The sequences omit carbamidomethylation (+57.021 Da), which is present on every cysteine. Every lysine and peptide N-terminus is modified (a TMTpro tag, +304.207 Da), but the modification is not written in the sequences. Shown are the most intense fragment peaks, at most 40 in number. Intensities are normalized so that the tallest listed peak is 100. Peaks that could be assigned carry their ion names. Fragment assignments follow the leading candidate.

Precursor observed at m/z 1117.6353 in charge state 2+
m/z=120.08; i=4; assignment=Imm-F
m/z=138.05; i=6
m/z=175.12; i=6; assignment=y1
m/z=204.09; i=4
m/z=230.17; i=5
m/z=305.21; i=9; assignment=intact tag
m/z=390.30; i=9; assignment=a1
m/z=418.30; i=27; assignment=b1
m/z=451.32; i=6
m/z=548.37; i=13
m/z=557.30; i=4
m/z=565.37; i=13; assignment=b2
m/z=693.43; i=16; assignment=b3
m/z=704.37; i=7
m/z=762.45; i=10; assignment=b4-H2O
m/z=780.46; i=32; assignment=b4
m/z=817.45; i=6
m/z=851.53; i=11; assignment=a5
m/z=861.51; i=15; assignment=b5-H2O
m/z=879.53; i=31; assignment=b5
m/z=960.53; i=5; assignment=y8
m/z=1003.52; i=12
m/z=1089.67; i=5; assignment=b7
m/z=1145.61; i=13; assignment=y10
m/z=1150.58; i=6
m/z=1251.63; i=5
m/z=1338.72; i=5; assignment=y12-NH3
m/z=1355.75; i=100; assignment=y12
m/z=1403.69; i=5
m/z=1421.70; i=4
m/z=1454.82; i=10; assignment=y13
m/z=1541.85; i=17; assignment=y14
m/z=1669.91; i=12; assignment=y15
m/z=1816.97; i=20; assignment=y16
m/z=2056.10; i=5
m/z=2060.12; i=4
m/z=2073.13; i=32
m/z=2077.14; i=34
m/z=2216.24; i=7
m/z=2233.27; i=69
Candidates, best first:
#1 LFQSVPIGQSVNLVLCR (0.99)
Matched intensity: 61%
Cleavages seen: 8 of 16
Residues whose order the peaks leave open: P6-I7, G8-Q9, S10-C16

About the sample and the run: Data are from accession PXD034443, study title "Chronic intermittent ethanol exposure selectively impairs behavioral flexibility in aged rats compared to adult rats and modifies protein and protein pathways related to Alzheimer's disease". The sample originates from Rattus norvegicus. The sample: material: hippocampus; time: aged (70 weeks old at start); tmt mix: ethanol gavage and water gavage rats; fraction: 24. The digesting enzyme was trypsin. The measurements were made on Q Exactive HF.